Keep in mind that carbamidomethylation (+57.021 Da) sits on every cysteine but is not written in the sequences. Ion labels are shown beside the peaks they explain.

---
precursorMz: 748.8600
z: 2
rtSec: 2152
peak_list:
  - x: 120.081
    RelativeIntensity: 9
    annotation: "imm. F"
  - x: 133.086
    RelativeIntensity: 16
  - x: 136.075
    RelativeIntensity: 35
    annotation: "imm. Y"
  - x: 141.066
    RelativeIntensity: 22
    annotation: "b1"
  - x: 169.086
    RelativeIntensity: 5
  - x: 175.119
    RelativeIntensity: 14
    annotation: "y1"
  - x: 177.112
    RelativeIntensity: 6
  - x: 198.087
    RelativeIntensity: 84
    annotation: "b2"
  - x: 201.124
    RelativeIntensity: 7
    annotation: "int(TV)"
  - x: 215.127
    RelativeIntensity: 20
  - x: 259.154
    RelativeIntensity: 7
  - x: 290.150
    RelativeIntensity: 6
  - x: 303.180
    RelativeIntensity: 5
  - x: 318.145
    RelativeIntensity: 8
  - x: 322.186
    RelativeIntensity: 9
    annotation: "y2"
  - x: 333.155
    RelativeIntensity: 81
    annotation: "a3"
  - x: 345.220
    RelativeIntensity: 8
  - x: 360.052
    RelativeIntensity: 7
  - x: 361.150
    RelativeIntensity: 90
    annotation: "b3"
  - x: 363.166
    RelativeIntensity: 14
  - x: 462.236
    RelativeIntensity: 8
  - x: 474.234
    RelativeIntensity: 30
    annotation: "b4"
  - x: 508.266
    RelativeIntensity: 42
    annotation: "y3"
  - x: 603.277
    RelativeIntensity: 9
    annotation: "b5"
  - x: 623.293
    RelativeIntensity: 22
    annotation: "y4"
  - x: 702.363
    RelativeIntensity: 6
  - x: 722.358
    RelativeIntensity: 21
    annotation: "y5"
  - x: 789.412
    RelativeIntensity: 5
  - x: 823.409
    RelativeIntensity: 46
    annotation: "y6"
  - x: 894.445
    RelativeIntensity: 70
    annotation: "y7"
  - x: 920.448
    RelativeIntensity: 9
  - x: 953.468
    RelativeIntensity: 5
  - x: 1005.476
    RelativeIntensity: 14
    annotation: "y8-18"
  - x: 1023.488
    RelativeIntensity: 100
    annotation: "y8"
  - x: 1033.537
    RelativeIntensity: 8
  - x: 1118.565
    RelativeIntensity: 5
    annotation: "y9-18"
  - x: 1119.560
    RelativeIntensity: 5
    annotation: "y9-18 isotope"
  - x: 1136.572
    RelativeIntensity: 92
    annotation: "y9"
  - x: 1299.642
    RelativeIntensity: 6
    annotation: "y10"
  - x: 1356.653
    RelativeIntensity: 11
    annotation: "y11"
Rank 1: [Carbamyl]-PGYLEATVDWFR
Certainty: 99%
Modified residues: carbamylation on the N-terminus
Chemical formula: C70H97N17O20
Calculated monoisotopic mass: 1495.7096 Da
Matched intensity: 85%
Bonds covered: 11 of 11

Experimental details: Species sampled: Homo sapiens. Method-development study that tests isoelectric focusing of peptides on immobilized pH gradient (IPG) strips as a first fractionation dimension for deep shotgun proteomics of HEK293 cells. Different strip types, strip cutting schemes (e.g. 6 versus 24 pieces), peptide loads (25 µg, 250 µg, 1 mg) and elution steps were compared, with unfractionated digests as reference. Conditions of this sample: run type: fraction series; strain: HEK293; material: cells; fraction: 03. Proteins were proteolysed with trypsin. Note that fragmentation was by HCD.